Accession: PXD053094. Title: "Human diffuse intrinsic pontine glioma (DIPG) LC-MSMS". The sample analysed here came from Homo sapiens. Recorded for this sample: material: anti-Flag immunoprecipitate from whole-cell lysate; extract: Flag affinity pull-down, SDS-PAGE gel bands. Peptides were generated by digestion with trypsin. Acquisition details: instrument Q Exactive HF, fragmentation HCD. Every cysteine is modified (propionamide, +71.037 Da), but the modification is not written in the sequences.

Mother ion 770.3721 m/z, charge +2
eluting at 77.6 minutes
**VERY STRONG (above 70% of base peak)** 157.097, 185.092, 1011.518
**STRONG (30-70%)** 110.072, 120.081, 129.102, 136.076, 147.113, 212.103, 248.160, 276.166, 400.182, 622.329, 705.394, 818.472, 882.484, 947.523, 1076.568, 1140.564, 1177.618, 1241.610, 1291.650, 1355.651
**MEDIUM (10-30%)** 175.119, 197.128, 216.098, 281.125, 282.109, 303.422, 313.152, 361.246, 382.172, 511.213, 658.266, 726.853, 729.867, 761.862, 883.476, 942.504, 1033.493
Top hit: SPNTEEIFNM[+15.9949]LTK (99%)
Formula: C66H106N16O24S
Monoisotopic mass: 1538.7287 Da
Intensity explained: 79%
Bonds covered: 10 of 12
Protein's organism: Homo sapiens
Neutral mass: 1538.730 Da
Order not fixed by the main ion series: I7-F8, N9-M10
Labelled peaks: a2 157.097, y8 1011.518, b2 185.092, y9 1140.564, y1-H2O 129.102, y7 882.484, y10 1241.610, y8-CH4SO 947.523, Imm-F 120.081, y1 147.113, y5 622.329, y2 248.160, y9-CH4SO 1076.568, y6-CH4SO 705.394, y11-CH4SO 1291.650, y7-CH4SO 818.472, internal PN 212.103, y11 1355.651, b4 400.182, parent-NH3 2+ 761.862, internal NT 216.098, y12 2+ 726.853, b4-H2O 382.172, b6 658.266, b5-H2O 511.213, b3-NH3 282.109, internal PNT 313.152, b3-H2O 281.125, y3 361.246